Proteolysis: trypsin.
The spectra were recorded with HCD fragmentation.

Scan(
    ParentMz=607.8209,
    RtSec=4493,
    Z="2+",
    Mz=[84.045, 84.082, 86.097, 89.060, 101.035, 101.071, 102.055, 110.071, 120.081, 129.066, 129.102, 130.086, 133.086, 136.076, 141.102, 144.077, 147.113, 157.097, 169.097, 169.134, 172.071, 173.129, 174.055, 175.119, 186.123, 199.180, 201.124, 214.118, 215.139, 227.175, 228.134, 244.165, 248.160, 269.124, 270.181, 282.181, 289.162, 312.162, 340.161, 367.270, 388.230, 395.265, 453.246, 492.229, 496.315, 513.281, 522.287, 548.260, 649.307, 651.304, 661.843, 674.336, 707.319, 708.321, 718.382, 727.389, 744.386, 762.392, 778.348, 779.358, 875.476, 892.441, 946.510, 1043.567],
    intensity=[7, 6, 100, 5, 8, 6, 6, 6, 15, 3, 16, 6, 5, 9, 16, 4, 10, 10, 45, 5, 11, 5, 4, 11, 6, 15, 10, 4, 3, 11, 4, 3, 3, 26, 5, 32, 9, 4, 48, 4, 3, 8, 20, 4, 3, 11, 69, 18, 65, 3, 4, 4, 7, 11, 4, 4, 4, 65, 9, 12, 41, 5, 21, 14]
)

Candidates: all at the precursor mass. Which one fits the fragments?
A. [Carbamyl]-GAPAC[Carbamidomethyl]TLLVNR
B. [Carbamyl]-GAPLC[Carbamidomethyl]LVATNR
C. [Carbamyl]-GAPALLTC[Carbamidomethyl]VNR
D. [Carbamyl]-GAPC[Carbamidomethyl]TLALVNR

It is C, [Carbamyl]-GAPALLTC[Carbamidomethyl]VNR. Ion types: b and y; matched: 11 for A, 8 for B, 15 for C and 9 for D.

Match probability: 99%
Annotation:
imm(L/I): 86.10
b1: 101.04
AP-CO internal: 141.10
a2: 144.08
AP internal: 169.10
b2: 172.07
y1: 175.12
VN-CO internal: 186.12
LL-CO internal: 199.18
VN internal: 214.12
LT internal: 215.14
LL internal: 227.18
b3: 269.12
PAL internal: 282.18
y2: 289.16
b4: 340.16
y3: 388.23
PALL internal: 395.27
b5: 453.25
PALLT internal: 496.32
y9-H2O²⁺: 513.28
y9²⁺: 522.29
y4: 548.26
y5: 649.31
y6-H2O: 744.39
y6: 762.39
y7: 875.48
y8: 946.51
y9: 1043.57